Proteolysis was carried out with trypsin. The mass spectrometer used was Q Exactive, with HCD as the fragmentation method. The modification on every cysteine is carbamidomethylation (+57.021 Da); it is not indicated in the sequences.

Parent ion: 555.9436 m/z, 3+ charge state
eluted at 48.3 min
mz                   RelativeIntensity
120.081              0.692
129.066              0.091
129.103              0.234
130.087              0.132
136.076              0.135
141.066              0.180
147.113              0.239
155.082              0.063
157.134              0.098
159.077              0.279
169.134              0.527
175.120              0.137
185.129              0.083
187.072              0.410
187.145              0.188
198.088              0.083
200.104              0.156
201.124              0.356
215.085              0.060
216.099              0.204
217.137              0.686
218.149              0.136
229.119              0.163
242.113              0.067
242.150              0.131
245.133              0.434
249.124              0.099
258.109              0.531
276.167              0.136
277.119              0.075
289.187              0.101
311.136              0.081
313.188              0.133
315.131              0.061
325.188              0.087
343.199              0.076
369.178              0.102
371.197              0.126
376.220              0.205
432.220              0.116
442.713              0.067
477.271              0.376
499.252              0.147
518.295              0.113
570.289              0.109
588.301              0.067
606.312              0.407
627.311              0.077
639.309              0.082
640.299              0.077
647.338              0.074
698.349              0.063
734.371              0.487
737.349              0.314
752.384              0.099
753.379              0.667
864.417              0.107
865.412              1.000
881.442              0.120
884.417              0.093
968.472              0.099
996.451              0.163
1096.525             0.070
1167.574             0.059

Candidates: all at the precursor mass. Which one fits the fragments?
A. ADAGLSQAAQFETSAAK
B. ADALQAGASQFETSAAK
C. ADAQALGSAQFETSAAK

The answer is ADALQAGASQFETSAAK, option B.

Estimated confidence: very high
Matched peaks: 120.081 = F immonium | 753.379 = y7 | 258.109 = b3 | 187.072 = b2 | 606.312 = y6 | 477.271 = y5 | 201.124 = y2-NH3 | 159.077 = a2 | 147.113 = y1 | 129.103 = y1-H2O | 376.220 = y4 | 216.099 = int. SQ | 200.104 = int. QA | 499.252 = b5 | 218.149 = y2 | 313.188 = int. ALQ | 130.087 = y1-NH3 | 242.150 = int. LQ | 371.197 = b4 | 881.442 = y8 | 432.220 = y8-H2O²⁺ | 570.289 = b6 | 864.417 = y8-NH3 | 289.187 = y3 | 968.472 = y9 | 249.124 = int. FE-CO | 157.134 = int. AL-CO | 129.066 = int. AG | 198.088 = int. SQ-H2O | 185.129 = int. AL | 639.309 = y13-H2O²⁺ | 627.311 = b7 | 343.199 = a4 | 277.119 = int. FE | 1096.525 = y11 | 588.301 = y6-H2O | 698.349 = b8 | 1167.574 = y12